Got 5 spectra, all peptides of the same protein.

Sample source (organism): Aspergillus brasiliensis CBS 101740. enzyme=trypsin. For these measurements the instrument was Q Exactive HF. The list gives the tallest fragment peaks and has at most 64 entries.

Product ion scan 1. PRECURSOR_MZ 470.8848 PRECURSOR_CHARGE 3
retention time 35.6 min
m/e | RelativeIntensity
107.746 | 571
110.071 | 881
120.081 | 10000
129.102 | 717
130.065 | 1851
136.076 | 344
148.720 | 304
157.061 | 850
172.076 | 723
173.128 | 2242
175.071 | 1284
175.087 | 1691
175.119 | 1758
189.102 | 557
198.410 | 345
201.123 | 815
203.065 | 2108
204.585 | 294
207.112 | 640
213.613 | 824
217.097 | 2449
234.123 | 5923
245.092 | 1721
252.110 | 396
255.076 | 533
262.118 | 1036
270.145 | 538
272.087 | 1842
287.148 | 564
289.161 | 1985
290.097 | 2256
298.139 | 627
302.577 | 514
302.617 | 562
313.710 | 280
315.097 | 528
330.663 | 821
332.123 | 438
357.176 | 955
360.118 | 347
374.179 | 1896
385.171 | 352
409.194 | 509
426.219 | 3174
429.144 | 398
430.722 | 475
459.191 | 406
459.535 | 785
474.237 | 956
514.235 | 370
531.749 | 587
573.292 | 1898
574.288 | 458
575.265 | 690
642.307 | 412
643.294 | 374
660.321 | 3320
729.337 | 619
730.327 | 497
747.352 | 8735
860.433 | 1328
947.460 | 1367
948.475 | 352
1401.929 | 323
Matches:
1) NFSDSLSSFHNR (prob. 0.99)
Peak assignments: Imm-F at 120.08, y6 at 747.35, a2 at 234.12, y5 at 660.32, y3 at 426.22, int SDS at 290.10, int SL-CO at 173.13, int SD at 203.07, y2 at 289.16, y4 at 573.29, y6^2+ at 374.18, int SDS-H2O at 272.09, y1 at 175.12, b2-NH3 at 245.09, y8 at 947.46, y7 at 860.43, int SS at 175.07, b2 at 262.12, y8^2+ at 474.24, Imm-H at 110.07, int SS-H2O at 157.06, y3^2+ at 213.61, y5^2+ at 330.66, int SL at 201.12, y10^2+ at 575.27, y6-H2O at 729.34, y9^2+ at 531.75, y4^2+ at 287.15, y3-NH3 at 409.19, y6-NH3 at 730.33, y7^2+ at 430.72, b3-NH3 at 332.12, y5-H2O at 642.31, int HN at 252.11, y5-NH3 at 643.29

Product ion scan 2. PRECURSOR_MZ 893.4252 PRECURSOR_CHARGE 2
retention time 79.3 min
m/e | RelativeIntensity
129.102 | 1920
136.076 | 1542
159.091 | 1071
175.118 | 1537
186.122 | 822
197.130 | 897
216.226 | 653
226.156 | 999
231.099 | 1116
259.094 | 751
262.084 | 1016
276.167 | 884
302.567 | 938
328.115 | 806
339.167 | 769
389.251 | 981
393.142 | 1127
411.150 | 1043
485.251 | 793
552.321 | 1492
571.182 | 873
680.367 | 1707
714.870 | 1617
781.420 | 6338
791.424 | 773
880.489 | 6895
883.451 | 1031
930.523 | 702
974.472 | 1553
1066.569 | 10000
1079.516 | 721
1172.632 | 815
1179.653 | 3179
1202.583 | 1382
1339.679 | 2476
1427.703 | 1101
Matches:
1) EESTC(cam)LWVTQYLTR (prob. 0.99)
Peak assignments: y8 at 1066.57, y7 at 880.49, y6 at 781.42, y9 at 1179.65, y10 at 1339.68, y5 at 680.37, Imm-Y at 136.08, y1 at 175.12, y4 at 552.32, a2 at 231.10, Imm-W at 159.09, int TC(cam) at 262.08, y3 at 389.25, y2 at 276.17, b3-H2O at 328.12, b2 at 259.09

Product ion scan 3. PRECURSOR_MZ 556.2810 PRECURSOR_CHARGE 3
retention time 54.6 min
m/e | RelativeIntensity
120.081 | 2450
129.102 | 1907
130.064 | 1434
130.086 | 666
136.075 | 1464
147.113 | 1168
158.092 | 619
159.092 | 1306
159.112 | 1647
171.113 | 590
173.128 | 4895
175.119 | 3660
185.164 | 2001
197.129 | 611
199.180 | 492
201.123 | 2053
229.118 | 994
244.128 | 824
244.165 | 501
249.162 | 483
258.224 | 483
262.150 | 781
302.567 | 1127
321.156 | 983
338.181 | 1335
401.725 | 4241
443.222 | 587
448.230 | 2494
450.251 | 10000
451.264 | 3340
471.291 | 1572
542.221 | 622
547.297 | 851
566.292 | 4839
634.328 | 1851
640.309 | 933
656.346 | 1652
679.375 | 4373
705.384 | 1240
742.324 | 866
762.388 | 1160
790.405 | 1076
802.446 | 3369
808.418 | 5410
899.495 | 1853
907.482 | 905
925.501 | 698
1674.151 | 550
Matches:
1) SLQNSETVEIDIYR (prob. 0.99)
Peak assignments: y6 at 808.42, a2 at 173.13, y4 at 566.29, y5 at 679.38, y1 at 175.12, y3 at 451.26, b2 at 201.12, Imm-Y at 136.08, y2 at 338.18, y13^2+ at 790.41, int VE at 229.12, y2-NH3 at 321.16, y7 at 907.48, y1-NH3 at 158.09, b4 at 443.22

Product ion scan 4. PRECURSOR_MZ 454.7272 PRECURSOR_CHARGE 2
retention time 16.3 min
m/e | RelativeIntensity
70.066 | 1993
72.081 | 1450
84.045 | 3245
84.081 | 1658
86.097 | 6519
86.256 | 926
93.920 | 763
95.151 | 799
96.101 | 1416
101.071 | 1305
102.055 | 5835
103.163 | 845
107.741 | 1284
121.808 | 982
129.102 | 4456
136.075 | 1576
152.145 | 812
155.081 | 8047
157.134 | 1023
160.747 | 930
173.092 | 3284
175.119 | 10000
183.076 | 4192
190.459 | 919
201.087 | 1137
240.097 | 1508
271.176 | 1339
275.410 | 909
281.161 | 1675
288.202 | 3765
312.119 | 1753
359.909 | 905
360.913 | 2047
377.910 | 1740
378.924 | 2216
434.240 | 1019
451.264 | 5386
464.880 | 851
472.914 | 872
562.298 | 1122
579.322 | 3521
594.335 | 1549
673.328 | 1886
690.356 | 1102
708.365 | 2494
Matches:
1) EAEQYIR (prob. 0.99)
Peak assignments: y1 at 175.12, Imm-L/I at 86.10, a1 at 102.06, y3 at 451.26, b2-H2O at 183.08, y2 at 288.20, y4 at 579.32, a2 at 173.09, Imm-E-H2O at 84.05, y5 at 708.37, b3-H2O at 312.12, Imm-Y at 136.08, y2-NH3 at 271.18, Imm-Q at 101.07, b2 at 201.09, y4-NH3 at 562.30, y5-H2O at 690.36, y3-NH3 at 434.24

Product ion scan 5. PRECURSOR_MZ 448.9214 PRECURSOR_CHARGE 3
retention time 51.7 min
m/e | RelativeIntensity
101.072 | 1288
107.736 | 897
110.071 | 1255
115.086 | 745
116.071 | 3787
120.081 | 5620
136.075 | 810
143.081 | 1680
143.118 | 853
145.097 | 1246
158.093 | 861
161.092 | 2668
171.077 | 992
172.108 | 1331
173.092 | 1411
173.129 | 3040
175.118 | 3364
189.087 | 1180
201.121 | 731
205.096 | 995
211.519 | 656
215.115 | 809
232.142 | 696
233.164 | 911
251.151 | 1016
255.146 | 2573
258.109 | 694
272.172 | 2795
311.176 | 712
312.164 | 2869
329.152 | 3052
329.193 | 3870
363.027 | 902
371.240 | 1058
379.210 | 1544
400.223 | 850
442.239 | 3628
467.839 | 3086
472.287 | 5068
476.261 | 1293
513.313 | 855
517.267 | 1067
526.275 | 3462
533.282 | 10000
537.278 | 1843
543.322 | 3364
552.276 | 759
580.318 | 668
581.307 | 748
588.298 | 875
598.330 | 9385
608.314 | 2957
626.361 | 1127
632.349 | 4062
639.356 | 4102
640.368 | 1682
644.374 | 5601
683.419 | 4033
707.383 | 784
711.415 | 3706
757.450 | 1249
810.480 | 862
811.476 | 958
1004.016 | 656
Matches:
1) STSLQALTATVPR (prob. 0.99)
Peak assignments: y6 at 644.37, y4 at 472.29, y1 at 175.12, y5 at 543.32, y2 at 272.17, a2 at 161.09, y2-NH3 at 255.15, Imm-Q at 101.07, y7 at 757.45, b2 at 189.09, y6-H2O at 626.36, b5 at 517.27, y3 at 371.24, b2-H2O at 171.08, y8-NH3 at 811.48, b6 at 588.30, y8-H2O at 810.48, y1-NH3 at 158.09, b3-H2O at 258.11
Probably mixed in: RGDIVGIVGFPGR, charge 3, m/z 448.26; its peaks: y2 at 232.14, y3 at 329.19, b4 at 442.24, y4 at 476.26, y5 at 533.28, b6 at 598.33, y6 at 632.35, b7 at 711.42

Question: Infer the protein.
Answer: Nephrocystin 3-like N-terminal domain-containing protein (ASPBRDRAFT_211648, A0A1L9U3L0).